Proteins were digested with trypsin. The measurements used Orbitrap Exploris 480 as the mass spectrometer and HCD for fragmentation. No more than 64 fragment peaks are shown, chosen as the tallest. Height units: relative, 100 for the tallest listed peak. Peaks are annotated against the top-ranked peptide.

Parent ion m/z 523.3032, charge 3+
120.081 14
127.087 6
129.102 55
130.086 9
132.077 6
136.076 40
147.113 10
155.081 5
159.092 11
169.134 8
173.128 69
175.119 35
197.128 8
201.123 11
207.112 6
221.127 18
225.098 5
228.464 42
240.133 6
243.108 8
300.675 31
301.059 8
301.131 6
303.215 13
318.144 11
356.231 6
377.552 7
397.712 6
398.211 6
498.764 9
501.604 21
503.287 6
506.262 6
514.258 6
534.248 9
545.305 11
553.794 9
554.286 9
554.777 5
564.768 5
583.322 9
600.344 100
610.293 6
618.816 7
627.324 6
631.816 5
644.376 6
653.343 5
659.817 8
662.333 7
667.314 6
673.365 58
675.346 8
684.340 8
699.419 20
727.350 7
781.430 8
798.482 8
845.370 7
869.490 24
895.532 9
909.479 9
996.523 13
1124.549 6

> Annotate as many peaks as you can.
136.076: Y immonium; 175.119: y1; 300.675: y5(2+); 303.215: y2; 318.144: PGY internal; 356.231: b3; 503.287: y4; 583.322: y5-17; 600.344: y5; 673.365: b6; 699.419: y6; 798.482: y7; 869.490: b8; 895.532: y8

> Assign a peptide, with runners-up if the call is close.
KVQPGYPVVPAEKR
Assignment confidence: almost certain
Could also be: none found
Further peaks fit a co-eluting peptide: SINQQSGAHVELQR [z=3] - 201.123: b2; 545.305: y4; 644.376: y5; 781.430: y6; 996.523: y9